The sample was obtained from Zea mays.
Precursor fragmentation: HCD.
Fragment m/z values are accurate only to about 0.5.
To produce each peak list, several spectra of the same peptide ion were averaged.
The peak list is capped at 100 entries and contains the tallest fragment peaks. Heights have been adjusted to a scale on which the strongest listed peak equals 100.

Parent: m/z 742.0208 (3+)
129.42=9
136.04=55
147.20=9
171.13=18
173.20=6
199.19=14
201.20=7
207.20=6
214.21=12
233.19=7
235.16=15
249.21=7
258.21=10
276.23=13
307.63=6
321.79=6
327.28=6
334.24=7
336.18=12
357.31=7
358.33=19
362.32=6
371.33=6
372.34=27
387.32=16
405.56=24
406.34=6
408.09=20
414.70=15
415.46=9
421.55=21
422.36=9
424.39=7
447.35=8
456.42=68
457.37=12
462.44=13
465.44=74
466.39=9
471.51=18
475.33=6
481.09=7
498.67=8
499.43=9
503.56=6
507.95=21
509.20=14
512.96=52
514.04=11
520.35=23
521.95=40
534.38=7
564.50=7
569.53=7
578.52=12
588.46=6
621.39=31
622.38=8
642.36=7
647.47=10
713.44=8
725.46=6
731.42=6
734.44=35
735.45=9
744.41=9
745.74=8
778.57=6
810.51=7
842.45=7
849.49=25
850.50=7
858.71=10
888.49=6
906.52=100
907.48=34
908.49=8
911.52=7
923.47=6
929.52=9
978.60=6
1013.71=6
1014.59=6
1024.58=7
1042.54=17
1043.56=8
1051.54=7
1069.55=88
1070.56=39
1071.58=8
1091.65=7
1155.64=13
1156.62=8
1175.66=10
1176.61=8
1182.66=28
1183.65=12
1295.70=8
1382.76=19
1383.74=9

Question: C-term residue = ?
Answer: K, lysine.

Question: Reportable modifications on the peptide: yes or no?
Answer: Yes. To report: oxidation on M4.

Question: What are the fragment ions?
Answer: y1 +K 147.20, y2 +E 276.23, y4 +DE 520.35, y5 +T 621.39, y6 +L 734.44, y7 +D 849.49, y8 +G 906.52, y9 +Y 1069.55, y10 +L 1182.66, y11 +L 1295.70, y12 +S 1382.76, y15 2+ +PHV 858.71, y17 2+ +YM[+15.9949] 1013.71, b2 +TP 199.19, b3 +Y 362.32, b6 2+ +M[+15.9949]PH 372.34, b7 +V 842.45, b8 +S 929.52, b8 2+ 465.44, b9 +L 1042.54, b9 2+ 521.95, b10 +L 1155.64, b10 2+ 578.52, y2-H2O 258.21, y3-H2O 387.32, y8-H2O 888.49, y9-H2O 1051.54, b6-H2O 725.46, b8-H2O 911.52, b9-H2O 1024.58, b9-H2O 2+ 512.96, b10-H2O 2+ 569.53, a2 171.13, a3 334.24, imm(Y) 136.04, y5 iso1 622.38, y6 iso1 735.45, y7 iso1 850.50, y8 iso1 907.48, b9 iso1 1043.56, y9 iso1 1070.56, b10 iso1 1156.62, y10 iso1 1183.65, y12 iso1 1383.74

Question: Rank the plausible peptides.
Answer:
- TPYM[+15.9949]PHVSLLYGDLTDEEK (99%)

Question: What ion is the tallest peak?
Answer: m/z 906.52 is y8: the last 8 residues (GDLTDEEK), charge 1+.

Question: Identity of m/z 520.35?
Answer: m/z 520.35: y4, the last 4 residues (DEEK), charge 1+.